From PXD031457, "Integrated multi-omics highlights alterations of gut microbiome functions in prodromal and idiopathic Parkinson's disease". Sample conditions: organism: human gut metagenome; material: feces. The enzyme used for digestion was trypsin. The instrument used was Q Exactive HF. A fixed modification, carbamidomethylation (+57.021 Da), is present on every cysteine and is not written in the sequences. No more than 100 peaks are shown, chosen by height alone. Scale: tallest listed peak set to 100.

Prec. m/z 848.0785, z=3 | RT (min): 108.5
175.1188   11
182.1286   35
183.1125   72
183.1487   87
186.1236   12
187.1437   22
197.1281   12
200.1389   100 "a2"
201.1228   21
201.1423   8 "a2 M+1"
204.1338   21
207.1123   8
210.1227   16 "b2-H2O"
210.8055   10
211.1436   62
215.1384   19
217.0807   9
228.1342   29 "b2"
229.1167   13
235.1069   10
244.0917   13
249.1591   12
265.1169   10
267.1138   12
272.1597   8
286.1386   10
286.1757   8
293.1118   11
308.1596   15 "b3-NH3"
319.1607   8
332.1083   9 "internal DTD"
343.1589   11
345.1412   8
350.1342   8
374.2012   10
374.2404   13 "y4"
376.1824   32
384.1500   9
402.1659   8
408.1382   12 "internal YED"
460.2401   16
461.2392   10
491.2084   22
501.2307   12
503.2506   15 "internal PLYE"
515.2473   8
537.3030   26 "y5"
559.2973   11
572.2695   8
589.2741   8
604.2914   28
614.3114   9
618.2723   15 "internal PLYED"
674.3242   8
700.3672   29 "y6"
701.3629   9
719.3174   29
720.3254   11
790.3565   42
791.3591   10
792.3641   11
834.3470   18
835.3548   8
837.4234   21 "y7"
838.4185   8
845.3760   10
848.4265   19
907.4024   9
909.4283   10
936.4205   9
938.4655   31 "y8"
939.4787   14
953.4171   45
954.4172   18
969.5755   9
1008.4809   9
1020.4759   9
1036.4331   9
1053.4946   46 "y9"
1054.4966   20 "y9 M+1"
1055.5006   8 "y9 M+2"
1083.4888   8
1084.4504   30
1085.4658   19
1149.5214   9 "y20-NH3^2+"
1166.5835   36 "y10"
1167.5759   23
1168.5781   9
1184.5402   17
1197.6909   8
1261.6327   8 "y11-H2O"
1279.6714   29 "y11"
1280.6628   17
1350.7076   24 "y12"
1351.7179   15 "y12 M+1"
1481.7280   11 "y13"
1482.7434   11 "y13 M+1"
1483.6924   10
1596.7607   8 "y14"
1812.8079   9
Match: QVPLYEDTDMALLDTHYYGGIK, probable; alternatively QVPLYEDTDMALLDTHYYGIGK, unlikely
These differ by one swap of neighbours.
Formula: C115H172N26O37S; Error: +1.5 ppm; Share of listed intensity explained: 32%; Backbone bonds with an ion: 12 of 21; Neutral mass: 2541.214 Da; Order not fixed by the main ion series: Q1-V2, P3-T8, G19-K22
Probably mixed in: NVEGITFFDDMPGVR/2 at m/z 848.90, with y1 175.1188, b3 343.1589, y5 559.2973, b6 614.3114, y6 674.3242, y8 936.4205, y9 1083.4888, y10 1184.5402, y13 1483.6924